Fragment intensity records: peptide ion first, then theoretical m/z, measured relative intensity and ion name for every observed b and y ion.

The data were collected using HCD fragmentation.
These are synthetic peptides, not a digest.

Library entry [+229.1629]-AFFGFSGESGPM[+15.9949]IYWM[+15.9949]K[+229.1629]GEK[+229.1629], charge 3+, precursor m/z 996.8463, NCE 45
301.2073;100.0 = b1
376.2757;40.0 = y1
448.2757;70.0 = b2
460.3025;5.0 = y4(2+)
505.3183;9.0 = y2
562.3398;34.0 = y3
595.3442;43.0 = b3
652.3656;69.0 = b4
799.4340;40.0 = b5
886.4661;29.0 = b6
919.5977;13.0 = y4
943.4875;22.0 = b7
1072.5302;29.0 = b8
1159.5621;15.0 = b9
1216.5836;24.0 = b10
1313.6364;4.0 = b11

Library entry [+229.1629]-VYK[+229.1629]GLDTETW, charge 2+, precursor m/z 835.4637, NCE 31
205.0972;6.0 = y1
306.1448;9.0 = y2
329.2386;15.0 = b1
492.3019;5.0 = b2
510.3363;8.0 = b5(2+)
567.8498;100.0 = b6(2+)
618.3737;20.0 = b7(2+)
682.8950;76.0 = b8(2+)
733.4188;48.0 = b9(2+)
849.5599;5.0 = b3
1134.6923;9.0 = b6
1178.6255;6.0 = y8
1235.7400;3.0 = b7
1341.6888;15.0 = y9
1364.7826;10.0 = b8

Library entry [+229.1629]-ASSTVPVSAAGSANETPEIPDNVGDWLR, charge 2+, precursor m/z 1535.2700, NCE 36
175.1190;15.0 = y1
301.2073;13.0 = b1
388.2393;11.0 = b2
474.2823;54.0 = y3
475.2714;20.0 = b3
576.3190;96.0 = b4
589.3093;5.0 = y4
646.3307;16.0 = y5
675.3875;100.0 = b5
745.3992;18.0 = y6
772.4402;4.0 = b6
859.4421;71.0 = y7
871.5087;19.0 = b7
958.5406;14.0 = b8
974.4690;4.0 = y8
1029.5778;11.0 = b9
1071.5217;63.0 = y9
1100.6149;11.0 = b10
1157.6364;5.0 = b11
1184.6058;21.0 = y10
1244.6685;6.0 = b12
1313.6484;4.0 = y11
1410.7012;42.0 = y12
1429.7484;5.0 = b14
1511.7489;11.0 = y13
1558.7910;5.0 = b15
1640.7915;3.0 = y14
1659.8387;4.0 = b16
1754.8344;4.0 = y15
1825.8715;4.0 = y16
1885.9341;4.0 = b18
1969.9250;5.0 = y18

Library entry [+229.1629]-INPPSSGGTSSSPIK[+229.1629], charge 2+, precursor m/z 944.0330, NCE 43
343.2543;84.0 = b1
376.2757;85.0 = y1
457.2972;100.0 = b2
489.3598;11.0 = y2
554.3500;15.0 = b3
586.4125;94.0 = y3
673.4446;26.0 = y4
715.8881;13.0 = y13(2+)
738.4348;3.0 = b5
760.4766;13.0 = y5
825.4668;5.0 = b6
847.5087;13.0 = y6
948.5563;7.0 = y7
1005.5778;5.0 = y8
1062.5992;7.0 = y9
1149.6312;4.0 = y10
1236.6633;6.0 = y11
1333.7161;12.0 = y12
1430.7688;11.0 = y13

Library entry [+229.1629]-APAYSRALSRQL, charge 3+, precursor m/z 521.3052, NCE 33
132.1019;14.3 = y1
260.1605;11.4 = y2
301.2073;60.0 = b1
308.6925;2.9 = y5(2+)
398.2601;2.9 = b2
416.2616;8.6 = y3
438.2505;62.8 = b6(2+)
465.7776;11.4 = y8(2+)
469.2972;100.0 = b3
473.7690;14.3 = b7(2+)
503.2936;40.0 = y4
530.3110;60.0 = b8(2+)
547.3093;2.9 = y9(2+)
573.8271;40.0 = b9(2+)
582.8278;8.6 = y10(2+)
616.3777;34.3 = y5
631.3542;97.1 = y11(2+)
632.3605;68.6 = b4
651.8776;40.0 = b10(2+)
687.4148;51.4 = y6
719.3926;11.4 = b5

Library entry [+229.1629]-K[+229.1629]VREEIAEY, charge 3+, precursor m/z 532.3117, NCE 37
182.0812;49.0 = y1
294.2177;1.0 = b1(2+)
311.1237;1.0 = y2
343.7519;2.0 = b2(2+)
421.8025;4.0 = b3(2+)
486.3238;7.0 = b4(2+)
550.8450;100.0 = b5(2+)
587.4281;2.0 = b1
607.3871;62.0 = b6(2+)
642.9056;73.0 = b7(2+)
707.4269;59.0 = b8(2+)
909.4312;1.0 = y7
1008.4996;1.0 = y8
1100.6829;4.0 = b5
1213.7668;2.0 = b6

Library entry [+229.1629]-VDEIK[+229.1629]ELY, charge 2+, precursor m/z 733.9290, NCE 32
329.2386;28.0 = b1
444.2656;60.0 = b2
522.3287;18.0 = b5(2+)
573.3082;33.0 = b3
586.8500;100.0 = b6(2+)
643.3920;85.0 = b7(2+)
686.3922;24.0 = b4
781.4657;29.0 = y4
894.5498;19.0 = y5
1023.5924;40.0 = y6
1138.6193;45.0 = y7

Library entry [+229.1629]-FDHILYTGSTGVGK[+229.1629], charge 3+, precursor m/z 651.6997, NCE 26
266.6864;2.0 = y3(2+)
315.1659;22.0 = b3(2+)
345.7210;3.0 = y5(2+)
371.7079;69.0 = b4(2+)
376.2757;13.0 = y1
428.2499;86.0 = b5(2+)
433.2972;100.0 = y2
468.2716;6.0 = y8(2+)
492.2656;5.0 = b2
509.7816;52.0 = b6(2+)
532.3656;30.0 = y3
549.8033;6.0 = y9(2+)
560.3054;26.0 = b7(2+)
588.8162;31.0 = b8(2+)
589.3871;81.0 = y4
606.3453;3.0 = y10(2+)
629.3245;40.0 = b3
632.3322;23.0 = b9(2+)
682.8560;8.0 = b10(2+)
690.4348;36.0 = y5
711.3668;24.0 = b11(2+)
742.4086;27.0 = b4
760.9009;16.0 = b12(2+)
777.4668;22.0 = y6
789.4117;4.0 = b13(2+)
834.4882;45.0 = y7
855.4926;25.0 = b5
935.5359;31.0 = y8
1018.5559;11.0 = b6
1098.5992;16.0 = y9
1119.6036;2.0 = b7
1176.6251;3.0 = b8
1211.6833;4.0 = y10
1263.6571;2.0 = b9

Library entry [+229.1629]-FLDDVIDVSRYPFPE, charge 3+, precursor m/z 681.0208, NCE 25
148.0604;2.0 = y1
245.1132;73.0 = y2
392.1816;2.0 = y3
489.2344;2.0 = y4
605.3496;2.0 = b3
695.3824;8.0 = b10(2+)
720.3766;11.0 = b4
776.9141;19.0 = b11(2+)
819.4450;28.0 = b5
825.4404;3.0 = b12(2+)
895.4308;12.0 = y7
898.9747;100.0 = b13(2+)
932.5291;3.0 = b6
994.4993;5.0 = y8
1047.5560;7.0 = b7
1109.5262;16.0 = y9
1222.6102;2.0 = y10

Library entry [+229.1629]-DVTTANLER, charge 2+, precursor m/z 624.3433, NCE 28
175.1190;100.0 = y1
304.1616;3.0 = y2
345.1971;46.0 = b1
417.2456;4.0 = y3
444.2656;23.0 = b2
531.2885;4.0 = y4
545.3132;16.0 = b3
602.3256;68.0 = y5
646.3609;21.0 = b4
703.3734;9.0 = y6
717.3980;17.0 = b5
804.4210;22.0 = y7
831.4410;34.0 = b6
903.4894;25.0 = y8
944.5250;16.0 = b7
1073.5676;44.0 = b8

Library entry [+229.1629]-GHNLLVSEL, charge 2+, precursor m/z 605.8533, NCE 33
132.1019;2.0 = y1
261.1445;2.0 = y2
326.1924;100.0 = b4(2+)
348.1765;5.0 = y3
382.7345;42.0 = b5(2+)
424.2506;5.0 = b2
432.2687;9.0 = b6(2+)
475.7847;4.0 = b7(2+)
538.2935;9.0 = b3
651.3776;16.0 = b4
764.4617;19.0 = b5
863.5300;9.0 = b6
950.5621;2.0 = b7

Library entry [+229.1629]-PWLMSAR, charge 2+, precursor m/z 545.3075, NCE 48
175.1190;100.0 = y1
246.1561;11.0 = y2
327.2230;2.0 = b1
333.1881;11.0 = y3
464.2286;10.0 = y4
513.3023;51.0 = b2
577.3126;8.0 = y5
626.3864;32.0 = b3
757.4268;8.0 = b4
763.3920;6.0 = y6
844.4589;3.0 = b5